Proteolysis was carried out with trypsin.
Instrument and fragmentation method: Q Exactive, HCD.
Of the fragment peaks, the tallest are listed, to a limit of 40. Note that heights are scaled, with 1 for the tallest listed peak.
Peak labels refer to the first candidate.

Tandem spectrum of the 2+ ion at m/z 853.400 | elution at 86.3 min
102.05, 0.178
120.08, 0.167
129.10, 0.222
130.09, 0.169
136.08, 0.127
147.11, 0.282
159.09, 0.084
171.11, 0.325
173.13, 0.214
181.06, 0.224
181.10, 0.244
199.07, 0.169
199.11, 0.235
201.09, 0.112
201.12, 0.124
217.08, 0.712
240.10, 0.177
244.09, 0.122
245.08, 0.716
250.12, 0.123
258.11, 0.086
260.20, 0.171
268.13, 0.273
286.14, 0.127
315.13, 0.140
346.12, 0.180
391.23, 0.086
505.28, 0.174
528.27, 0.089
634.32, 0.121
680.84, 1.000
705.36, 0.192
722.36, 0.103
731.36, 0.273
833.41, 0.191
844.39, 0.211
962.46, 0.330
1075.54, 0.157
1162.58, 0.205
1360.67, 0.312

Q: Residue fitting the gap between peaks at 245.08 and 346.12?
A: The step is 101.04; threonine (T) has residue mass 101.05 and matches it.

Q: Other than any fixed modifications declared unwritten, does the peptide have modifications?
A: No, nothing to report.

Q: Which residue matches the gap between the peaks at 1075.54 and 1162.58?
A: The match is serine (S): gap 87.04, residue mass 87.03.

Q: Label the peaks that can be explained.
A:
  147.11 y1 +K
  260.20 y2 +L
  391.23 y3 +M
  505.28 y4 +N
  634.32 y5 +E
  705.36 y6 +A
  833.41 y7 +Q
  962.46 y8 +E
  1075.54 y9 +L
  1162.58 y10 +S
  1360.67 y12 +PT
  680.84 y12^2
  731.36 y13^2 +T
  245.08 b2 +DE
  346.12 b3 +T
  129.10 y1-H2O
  130.09 y1-NH3
  722.36 y13-H2O^2
  217.08 a2
  844.39 prec-H2O^2
  171.11 TP-CO internal
  173.13 SL-CO internal
  181.10 TP-H2O internal
  199.11 TP internal
  201.09 AE internal
  201.12 SL internal
  240.10 EQ-H2O internal
  244.09 EN internal
  258.11 EQ internal
  268.13 PTS-H2O internal
  286.14 PTS internal
  315.13 AEN internal
  528.27 PTSLE internal
  102.05 imm. E

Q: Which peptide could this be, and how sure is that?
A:
- DETPTSLEQAENMLK | 99%

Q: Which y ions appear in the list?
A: y1, y2, y3, y4, y5, y6, y7, y8, y9, y10, y12 and y13.

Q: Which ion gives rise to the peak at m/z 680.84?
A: The ion y12^2 accounts for m/z 680.84: the last 12 residues (PTSLEQAENMLK), charge 2+.

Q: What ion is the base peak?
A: The peak at m/z 680.84 belongs to y12^2, i.e. the last 12 residues (PTSLEQAENMLK), charge 2+.